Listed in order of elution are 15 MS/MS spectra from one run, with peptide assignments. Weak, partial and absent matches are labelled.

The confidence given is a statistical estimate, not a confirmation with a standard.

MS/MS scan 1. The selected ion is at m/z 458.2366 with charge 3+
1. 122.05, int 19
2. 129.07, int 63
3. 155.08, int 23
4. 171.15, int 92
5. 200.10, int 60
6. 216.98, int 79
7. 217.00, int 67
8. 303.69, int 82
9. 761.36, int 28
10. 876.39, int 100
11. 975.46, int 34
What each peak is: b2+ at 129.07 | b3+ at 200.10 | y6+ at 761.36 | y7+ at 876.39 | y8+ at 975.46
Proposed sequence: AGAVVVDNTSHFR
How sure: 0.90
Calculated monoisotopic mass: 1371.6895 Da
Backbone bonds with an ion: 5 of 12

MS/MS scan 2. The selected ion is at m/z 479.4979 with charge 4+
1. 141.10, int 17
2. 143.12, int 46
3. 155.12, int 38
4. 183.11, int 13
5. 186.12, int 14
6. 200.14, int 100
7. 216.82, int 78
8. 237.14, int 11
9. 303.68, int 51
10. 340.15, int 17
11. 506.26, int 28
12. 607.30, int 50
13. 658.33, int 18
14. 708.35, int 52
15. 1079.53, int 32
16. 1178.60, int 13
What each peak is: internal GK at 186.12 | a2+ at 200.14 | internal HV at 237.14 | internal MAH at 340.15 | y4+ at 506.26 | y5+ at 607.30 | y12++ at 658.33 | y6+ at 708.35 | b11+ at 1079.53 | y11+ at 1178.60
Proposed sequence: NIGIMAHVDAGKTTTTER
How sure: 0.90
Calculated monoisotopic mass: 1913.9629 Da
Backbone bonds with an ion: 6 of 17

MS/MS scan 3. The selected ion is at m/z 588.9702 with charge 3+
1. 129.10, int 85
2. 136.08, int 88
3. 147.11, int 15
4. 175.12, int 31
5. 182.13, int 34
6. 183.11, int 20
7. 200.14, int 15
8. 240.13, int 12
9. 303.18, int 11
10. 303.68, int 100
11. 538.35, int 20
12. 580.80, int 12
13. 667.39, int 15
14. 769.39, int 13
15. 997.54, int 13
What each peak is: imm(Y) at 136.08 | y1+ at 175.12 | a2+ at 200.14 | y4+ at 538.35 | y9++ at 580.80 | y5+ at 667.39 | y12++ at 769.39 | y8+ at 997.54
Proposed sequence: QVYDVYDSKEHLLR
How sure: 0.90
Calculated monoisotopic mass: 1763.8842 Da
Backbone bonds with an ion: 6 of 13

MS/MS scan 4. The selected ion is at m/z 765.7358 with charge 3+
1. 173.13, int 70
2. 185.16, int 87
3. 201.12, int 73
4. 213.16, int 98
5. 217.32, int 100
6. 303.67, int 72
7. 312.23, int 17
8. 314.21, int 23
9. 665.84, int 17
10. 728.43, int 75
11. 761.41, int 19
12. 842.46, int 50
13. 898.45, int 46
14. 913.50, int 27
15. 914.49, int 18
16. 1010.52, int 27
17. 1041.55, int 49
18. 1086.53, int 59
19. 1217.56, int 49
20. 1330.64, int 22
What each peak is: a2+ at 185.16 | b2+ at 213.16 | b3+ at 312.23 | y6+ at 728.43 | y7+ at 842.46 | y8+ at 913.50 | y9+ at 1041.55
Proposed sequence: IVVMDKGHM[Oxidation]VQQANPTELLR
How sure: 0.65
Alternative assignments: IVVM[Oxidation]DKGHMVQQANPTELLR (0.20)
The doubt is over which residue is modified.

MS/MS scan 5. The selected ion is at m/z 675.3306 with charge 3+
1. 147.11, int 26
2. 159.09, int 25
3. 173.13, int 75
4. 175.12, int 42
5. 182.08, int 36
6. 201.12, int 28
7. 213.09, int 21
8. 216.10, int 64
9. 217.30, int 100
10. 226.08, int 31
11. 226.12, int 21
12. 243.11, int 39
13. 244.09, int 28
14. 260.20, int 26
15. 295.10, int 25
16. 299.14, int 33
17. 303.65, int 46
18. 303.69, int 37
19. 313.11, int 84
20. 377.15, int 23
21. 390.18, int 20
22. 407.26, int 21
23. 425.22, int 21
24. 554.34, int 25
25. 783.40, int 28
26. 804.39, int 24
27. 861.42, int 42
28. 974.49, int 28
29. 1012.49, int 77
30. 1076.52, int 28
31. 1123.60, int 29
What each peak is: y1+ at 147.11 | b2+ at 216.10 | y2+ at 260.20 | b3-NH3+ at 313.11 | internal NDF at 377.15 | y3+ at 407.26 | b4-H2O+ at 425.22 | y4+ at 554.34 | y6+ at 783.40 | b8+ at 1012.49 | y9-NH3+ at 1123.60
Proposed sequence: QSNLYYDKTQNDFFLK
How sure: 0.90
Calculated monoisotopic mass: 2022.9687 Da
Backbone bonds with an ion: 7 of 15

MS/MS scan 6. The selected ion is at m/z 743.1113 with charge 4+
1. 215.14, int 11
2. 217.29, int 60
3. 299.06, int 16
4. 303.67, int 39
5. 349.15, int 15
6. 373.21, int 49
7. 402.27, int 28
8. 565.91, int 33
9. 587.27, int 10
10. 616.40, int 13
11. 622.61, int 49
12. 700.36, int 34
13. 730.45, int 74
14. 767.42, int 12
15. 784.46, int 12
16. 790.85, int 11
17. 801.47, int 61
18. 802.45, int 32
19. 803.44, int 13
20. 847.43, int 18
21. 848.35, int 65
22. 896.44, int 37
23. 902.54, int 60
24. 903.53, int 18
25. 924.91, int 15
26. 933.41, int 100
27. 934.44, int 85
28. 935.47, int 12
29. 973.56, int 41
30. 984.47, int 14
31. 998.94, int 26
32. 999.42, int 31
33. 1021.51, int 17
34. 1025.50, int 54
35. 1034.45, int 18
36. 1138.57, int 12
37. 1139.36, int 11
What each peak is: internal TL at 215.14 | y4+ at 402.27 | b14+++ at 565.91 | b5+ at 587.27 | y6+ at 616.40 | b16+++ at 622.61 | b6+ at 700.36 | y7+ at 730.45 | y8-NH3+ at 784.46 | b13++ at 790.85 | y8+ at 801.47 | b7+ at 847.43 | b14++ at 848.35 | y9+ at 902.54 | b16-NH3++ at 924.91 | b16++ at 933.41 | y10+ at 973.56 | b17++ at 998.94 | b18++ at 1034.45
Proposed sequence: SDRDIIFSPHC[Carbamidomethyl]HDDLGMATANTLAAIK
How sure: 0.90
Calculated monoisotopic mass: 2968.4171 Da
Backbone bonds with an ion: 12 of 26

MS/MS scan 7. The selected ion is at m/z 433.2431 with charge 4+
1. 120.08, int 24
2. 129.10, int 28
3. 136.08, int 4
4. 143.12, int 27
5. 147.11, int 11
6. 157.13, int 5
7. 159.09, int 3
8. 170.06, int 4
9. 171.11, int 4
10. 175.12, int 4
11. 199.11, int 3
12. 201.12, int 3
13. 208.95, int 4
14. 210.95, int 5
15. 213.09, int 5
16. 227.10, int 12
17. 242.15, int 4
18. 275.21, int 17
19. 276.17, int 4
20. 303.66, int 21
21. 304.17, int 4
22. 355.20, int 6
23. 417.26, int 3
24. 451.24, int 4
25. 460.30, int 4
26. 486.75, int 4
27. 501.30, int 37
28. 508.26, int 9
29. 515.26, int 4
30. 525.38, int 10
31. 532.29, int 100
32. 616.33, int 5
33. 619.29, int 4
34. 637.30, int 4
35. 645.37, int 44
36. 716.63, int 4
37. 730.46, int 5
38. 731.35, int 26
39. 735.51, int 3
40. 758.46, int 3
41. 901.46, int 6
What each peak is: imm(F) at 120.08 | y1-H2O+ at 129.10 | internal GI-CO at 143.12 | y1+ at 147.11 | internal GI at 171.11 | internal PE-CO at 199.11 | internal DP at 213.09 | internal PE at 227.10 | y4-H2O++ at 242.15 | y2+ at 275.21 | b2+ at 304.17 | internal PEK at 355.20 | b3+ at 417.26 | y8++ at 451.24 | y9++ at 486.75 | y4+ at 501.30 | b4-NH3+ at 515.26 | b4+ at 532.29 | y5+ at 616.33 | b5+ at 645.37 | a6+ at 730.46 | y6+ at 731.35 | b6+ at 758.46 | y8+ at 901.46
Proposed sequence: RFLDLLAGIDDPEKK
How sure: 0.99
Calculated monoisotopic mass: 1728.9410 Da
Backbone bonds with an ion: 11 of 14

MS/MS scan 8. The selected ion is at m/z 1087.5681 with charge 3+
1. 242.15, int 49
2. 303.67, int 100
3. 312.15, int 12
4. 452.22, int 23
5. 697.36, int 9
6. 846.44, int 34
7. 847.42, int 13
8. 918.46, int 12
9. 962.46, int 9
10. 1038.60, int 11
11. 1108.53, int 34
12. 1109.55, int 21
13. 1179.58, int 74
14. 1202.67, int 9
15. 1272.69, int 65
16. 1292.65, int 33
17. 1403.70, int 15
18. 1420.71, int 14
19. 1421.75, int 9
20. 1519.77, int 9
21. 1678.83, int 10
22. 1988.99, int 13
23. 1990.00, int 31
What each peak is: b3+ at 242.15 | internal PVD at 312.15 | y8+ at 846.44 | b11+ at 1038.60 | y10+ at 1108.53 | y11+ at 1179.58 | b13+ at 1272.69 | y12+ at 1292.65 | y13-NH3+ at 1403.70 | y13+ at 1420.71 | y14+ at 1519.77 | y19+ at 1988.99 | y19+ 13C at 1990.00
Proposed sequence: GIAIKPSGNTVYAPVDGTVQIAFDTGHAYGIK
How sure: 0.90
Calculated monoisotopic mass: 3259.6877 Da
Backbone bonds with an ion: 9 of 31

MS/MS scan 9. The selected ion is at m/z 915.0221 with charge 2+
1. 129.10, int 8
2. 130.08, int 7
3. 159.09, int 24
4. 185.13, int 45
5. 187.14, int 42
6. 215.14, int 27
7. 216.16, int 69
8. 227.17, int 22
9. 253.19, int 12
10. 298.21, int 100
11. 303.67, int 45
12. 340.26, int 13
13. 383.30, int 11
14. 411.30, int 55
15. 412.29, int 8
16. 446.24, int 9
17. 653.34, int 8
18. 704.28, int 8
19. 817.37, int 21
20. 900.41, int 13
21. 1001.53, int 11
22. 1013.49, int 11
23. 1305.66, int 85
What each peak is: y1-H2O+ at 129.10 | y1-NH3+ at 130.08 | b2+ at 185.13 | internal IT-CO at 187.14 | internal IT at 215.14 | internal IL at 227.17 | b3+ at 298.21 | internal ILL at 340.26 | a4+ at 383.30 | b4+ at 411.30 | y11++ at 653.34 | internal PAYNEE at 704.28 | y11+ at 1305.66
Proposed sequence: IAILLPAYNEEITIQK
How sure: 0.90
Calculated monoisotopic mass: 1828.0346 Da
Backbone bonds with an ion: 4 of 15

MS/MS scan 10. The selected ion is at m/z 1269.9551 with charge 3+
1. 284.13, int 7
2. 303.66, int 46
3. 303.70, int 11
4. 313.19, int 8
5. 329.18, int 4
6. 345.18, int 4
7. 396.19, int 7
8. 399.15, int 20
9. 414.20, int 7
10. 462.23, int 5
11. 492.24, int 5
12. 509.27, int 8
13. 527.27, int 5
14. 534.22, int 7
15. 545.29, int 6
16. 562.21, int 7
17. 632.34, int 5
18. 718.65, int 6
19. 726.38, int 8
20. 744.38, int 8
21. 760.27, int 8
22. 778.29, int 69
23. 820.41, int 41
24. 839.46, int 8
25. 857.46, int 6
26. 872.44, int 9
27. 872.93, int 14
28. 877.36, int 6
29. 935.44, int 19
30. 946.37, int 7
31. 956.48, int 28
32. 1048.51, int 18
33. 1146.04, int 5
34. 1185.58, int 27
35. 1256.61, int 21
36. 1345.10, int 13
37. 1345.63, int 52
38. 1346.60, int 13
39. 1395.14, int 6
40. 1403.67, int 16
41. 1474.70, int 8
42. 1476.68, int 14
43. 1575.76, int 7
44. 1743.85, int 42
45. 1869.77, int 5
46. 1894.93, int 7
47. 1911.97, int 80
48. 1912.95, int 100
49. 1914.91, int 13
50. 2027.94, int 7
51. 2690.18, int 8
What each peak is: internal IQA at 313.19 | internal SIQ at 329.18 | b4+ at 345.18 | b5-H2O+ at 414.20 | b6-H2O+ at 527.27 | b6+ at 545.29 | internal PADDY at 562.21 | y5+ at 632.34 | b8-H2O+ at 726.38 | b8+ at 744.38 | y7+ at 820.41 | b9-H2O+ at 839.46 | b9+ at 857.46 | y16++ at 872.44 | y8+ at 935.44 | y18++ at 956.48 | y9+ at 1048.51 | y21++ at 1146.04 | y10+ at 1185.58 | y11+ at 1256.61 | y25++ at 1345.10 | y12+ at 1403.67 | y13+ at 1474.70 | y14+ at 1575.76 | y16+ at 1743.85 | y18-NH3+ at 1894.93 | y18+ at 1911.97
Proposed sequence: GSVTSIQAIYVPADDYTDPAPATAFAHLDSTTNLER
How sure: 0.90
Calculated monoisotopic mass: 3806.8275 Da
Backbone bonds with an ion: 17 of 35

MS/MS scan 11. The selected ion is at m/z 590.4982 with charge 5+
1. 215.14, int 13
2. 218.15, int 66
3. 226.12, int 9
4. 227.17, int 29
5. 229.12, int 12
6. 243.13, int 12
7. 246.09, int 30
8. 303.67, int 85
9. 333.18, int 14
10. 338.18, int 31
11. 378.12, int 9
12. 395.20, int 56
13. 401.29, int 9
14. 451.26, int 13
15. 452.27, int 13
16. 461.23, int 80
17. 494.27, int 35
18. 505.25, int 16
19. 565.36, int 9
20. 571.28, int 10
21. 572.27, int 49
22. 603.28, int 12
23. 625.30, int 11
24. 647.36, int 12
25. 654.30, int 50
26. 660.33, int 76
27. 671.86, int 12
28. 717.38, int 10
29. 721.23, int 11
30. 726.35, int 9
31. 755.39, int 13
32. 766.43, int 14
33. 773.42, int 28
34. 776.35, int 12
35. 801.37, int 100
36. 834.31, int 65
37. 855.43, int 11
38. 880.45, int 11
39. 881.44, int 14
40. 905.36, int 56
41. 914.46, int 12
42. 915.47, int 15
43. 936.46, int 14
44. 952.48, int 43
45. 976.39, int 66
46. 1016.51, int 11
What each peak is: b2+ at 227.17 | y2+ at 338.18 | y3+ at 395.20 | y4+ at 494.27 | y10-H2O++ at 625.30 | y5+ at 654.30 | y6+ at 801.37 | y7+ at 914.46 | y15++ at 936.46
Proposed sequence: ILETDKFMVYAEKLDHTIFC[Carbamidomethyl]VGYR
How sure: 0.90
Calculated monoisotopic mass: 2947.4612 Da
Backbone bonds with an ion: 8 of 23

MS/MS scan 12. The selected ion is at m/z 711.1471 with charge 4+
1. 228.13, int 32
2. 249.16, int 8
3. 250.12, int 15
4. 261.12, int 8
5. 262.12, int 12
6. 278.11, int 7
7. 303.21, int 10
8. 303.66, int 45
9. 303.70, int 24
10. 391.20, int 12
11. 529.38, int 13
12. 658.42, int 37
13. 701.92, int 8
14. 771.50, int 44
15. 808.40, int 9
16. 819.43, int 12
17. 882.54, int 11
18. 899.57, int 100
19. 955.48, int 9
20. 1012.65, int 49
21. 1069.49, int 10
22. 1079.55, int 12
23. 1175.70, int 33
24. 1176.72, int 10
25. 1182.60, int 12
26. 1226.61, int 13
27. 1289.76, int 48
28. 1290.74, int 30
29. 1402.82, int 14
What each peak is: internal LN at 228.13 | internal NY-CO at 250.12 | internal PY at 261.12 | internal FN at 262.12 | internal NY at 278.11 | y2+ at 303.21 | internal LNY at 391.20 | y4+ at 529.38 | y5+ at 658.42 | y11++ at 701.92 | y6+ at 771.50 | b7+ at 819.43 | y7-NH3+ at 882.54 | y7+ at 899.57 | y8+ at 1012.65 | b9+ at 1079.55 | y9+ at 1175.70 | b10+ at 1226.61 | y10+ at 1289.76 | y11+ at 1402.82
Proposed sequence: ASLDYRLPYFNVLNYIQIELIKR
How sure: 0.99
Calculated monoisotopic mass: 2840.5589 Da
Backbone bonds with an ion: 12 of 22

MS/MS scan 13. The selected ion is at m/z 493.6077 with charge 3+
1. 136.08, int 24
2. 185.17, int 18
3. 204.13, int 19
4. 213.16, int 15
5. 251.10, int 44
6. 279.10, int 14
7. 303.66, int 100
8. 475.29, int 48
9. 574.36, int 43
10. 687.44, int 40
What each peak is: imm(Y) at 136.08 | internal VL-CO at 185.17 | y2+ at 204.13 | internal VL at 213.16 | a2+ at 251.10 | b2+ at 279.10 | y5+ at 475.29 | y6+ at 574.36 | y7+ at 687.44
Proposed sequence: DYSDVLVLVASIGK
How sure: 0.90
Calculated monoisotopic mass: 1477.8028 Da
Backbone bonds with an ion: 5 of 13

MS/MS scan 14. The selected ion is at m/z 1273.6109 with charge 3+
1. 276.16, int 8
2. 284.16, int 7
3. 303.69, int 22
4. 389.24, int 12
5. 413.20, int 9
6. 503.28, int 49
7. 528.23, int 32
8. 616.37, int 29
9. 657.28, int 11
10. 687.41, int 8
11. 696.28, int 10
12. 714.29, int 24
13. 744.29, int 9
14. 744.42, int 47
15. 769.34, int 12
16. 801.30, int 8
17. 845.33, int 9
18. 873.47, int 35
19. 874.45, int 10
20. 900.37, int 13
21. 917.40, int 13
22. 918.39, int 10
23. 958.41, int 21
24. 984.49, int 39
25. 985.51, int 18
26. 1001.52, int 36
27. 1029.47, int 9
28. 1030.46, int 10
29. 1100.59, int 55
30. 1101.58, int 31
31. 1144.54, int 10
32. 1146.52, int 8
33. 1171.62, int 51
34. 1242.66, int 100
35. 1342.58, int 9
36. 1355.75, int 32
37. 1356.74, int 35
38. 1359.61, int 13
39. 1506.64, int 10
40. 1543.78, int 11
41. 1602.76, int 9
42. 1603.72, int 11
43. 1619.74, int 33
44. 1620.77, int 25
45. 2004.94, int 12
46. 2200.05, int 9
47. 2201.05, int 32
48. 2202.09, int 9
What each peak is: y2+ at 276.16 | internal PVS at 284.16 | y3+ at 389.24 | internal PVSE at 413.20 | y4+ at 503.28 | internal PVSED at 528.23 | y5+ at 616.37 | y6+ at 687.41 | y7+ at 744.42 | b8-NH3+ at 801.30 | y8+ at 873.47 | b9-NH3+ at 900.37 | b9+ at 917.40 | y9-NH3+ at 984.49 | y9+ at 1001.52 | y10+ at 1100.59 | b12+ at 1144.54 | y11+ at 1171.62 | y12+ at 1242.66 | b15-NH3+ at 1342.58 | y13+ at 1355.75 | b15+ at 1359.61 | b17-NH3+ at 1602.76 | b17+ at 1619.74 | y21+ at 2200.05
Proposed sequence: GGVMAC[Carbamidomethyl]NQVGGLSGAFIPVSEDEGMIAAVQEGALNLEK
How sure: 0.90
Calculated monoisotopic mass: 3817.8325 Da
Backbone bonds with an ion: 16 of 37

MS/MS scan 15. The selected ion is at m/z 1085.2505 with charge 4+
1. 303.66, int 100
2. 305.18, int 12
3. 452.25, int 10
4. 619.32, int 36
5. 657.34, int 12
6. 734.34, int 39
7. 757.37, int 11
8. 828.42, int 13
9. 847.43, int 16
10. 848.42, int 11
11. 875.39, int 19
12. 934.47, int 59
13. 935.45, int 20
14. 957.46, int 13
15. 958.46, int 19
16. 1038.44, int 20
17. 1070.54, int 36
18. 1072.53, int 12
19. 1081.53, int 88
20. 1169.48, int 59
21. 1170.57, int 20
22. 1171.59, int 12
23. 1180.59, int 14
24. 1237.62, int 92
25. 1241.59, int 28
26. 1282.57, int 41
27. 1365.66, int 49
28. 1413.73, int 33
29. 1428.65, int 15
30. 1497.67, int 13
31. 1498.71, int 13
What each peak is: y5+ at 619.32 | y6+ at 734.34 | y7+ at 847.43 | b7+ at 875.39 | y8+ at 934.47 | b8+ at 1038.44 | y9+ at 1081.53 | b9+ at 1169.48 | y10+ at 1180.59 | y11+ at 1237.62 | b10+ at 1282.57 | b12+ at 1497.67
Proposed sequence: MTRDEIEYMLTNSEETLDADEIEMLQGVFSLDELMAR
How sure: 0.90
Calculated monoisotopic mass: 4336.9735 Da
Backbone bonds with an ion: 12 of 36
Apparently also in the isolation window: VSAERDPEQIDWAADGVEIVLEATGFFASK, charge 3, m/z 1084.20; its peaks: y3+ at 305.18 | y4+ at 452.25 | y8+ at 828.42 | y9+ at 957.46 | y10+ at 1070.54

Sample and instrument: The sample was sourced from Streptococcus mutans serotype C. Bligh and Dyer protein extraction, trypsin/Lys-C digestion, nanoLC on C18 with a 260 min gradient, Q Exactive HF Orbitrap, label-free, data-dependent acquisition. The sample: material: cytoplasmic membrane; medium: Terleckyj defined medium; genotype: wild type. Digested with trypsin. Spectra were acquired on Q Exactive HF.